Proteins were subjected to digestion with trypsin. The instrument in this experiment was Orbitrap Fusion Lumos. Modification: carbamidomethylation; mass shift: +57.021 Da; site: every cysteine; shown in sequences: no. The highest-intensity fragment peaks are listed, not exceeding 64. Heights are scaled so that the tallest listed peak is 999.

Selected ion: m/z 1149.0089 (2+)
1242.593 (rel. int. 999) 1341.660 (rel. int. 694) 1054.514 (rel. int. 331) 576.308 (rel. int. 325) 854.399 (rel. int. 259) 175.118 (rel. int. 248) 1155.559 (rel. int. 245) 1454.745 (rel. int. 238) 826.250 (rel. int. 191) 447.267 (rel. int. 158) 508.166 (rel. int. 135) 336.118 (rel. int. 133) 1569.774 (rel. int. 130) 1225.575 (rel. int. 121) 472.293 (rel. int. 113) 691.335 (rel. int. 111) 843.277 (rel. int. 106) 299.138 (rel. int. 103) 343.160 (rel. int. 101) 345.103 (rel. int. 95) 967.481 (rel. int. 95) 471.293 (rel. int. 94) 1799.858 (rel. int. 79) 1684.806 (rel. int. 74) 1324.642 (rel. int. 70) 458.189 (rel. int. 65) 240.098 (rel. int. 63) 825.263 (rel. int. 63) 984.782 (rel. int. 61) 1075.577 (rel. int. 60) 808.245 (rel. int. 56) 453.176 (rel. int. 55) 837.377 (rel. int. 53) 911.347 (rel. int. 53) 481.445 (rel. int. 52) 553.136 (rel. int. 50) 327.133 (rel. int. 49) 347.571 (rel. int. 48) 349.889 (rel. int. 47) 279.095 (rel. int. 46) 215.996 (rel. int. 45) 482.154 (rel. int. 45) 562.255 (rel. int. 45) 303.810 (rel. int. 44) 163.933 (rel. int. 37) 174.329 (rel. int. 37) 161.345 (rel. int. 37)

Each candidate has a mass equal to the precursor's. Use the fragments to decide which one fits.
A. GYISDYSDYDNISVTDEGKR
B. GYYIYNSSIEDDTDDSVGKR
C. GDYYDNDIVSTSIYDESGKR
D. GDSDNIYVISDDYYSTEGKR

C
Matched b and y fragment ions: 1 for A, 1 for B, 14 for C and 1 for D.

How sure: 0.99
Labelled peaks: {"y1": 175.118, "DY internal": 279.095, "YY-CO internal": 299.138, "YY internal": 327.133, "b3": 336.118, "NDI internal": 343.160, "DND internal": 345.103, "y4": 447.267, "DNDI internal": 458.189, "YDND internal": 508.166, "y5": 576.308, "y6": 691.335, "b7-H2O": 825.263, "b7-NH3": 826.250, "y7-NH3": 837.377, "b7": 843.277, "y7": 854.399, "y8": 967.481, "y9": 1054.514, "y10": 1155.559, "y11-NH3": 1225.575, "y11": 1242.593, "y12-NH3": 1324.642, "y12": 1341.660, "y13": 1454.745, "y14": 1569.774}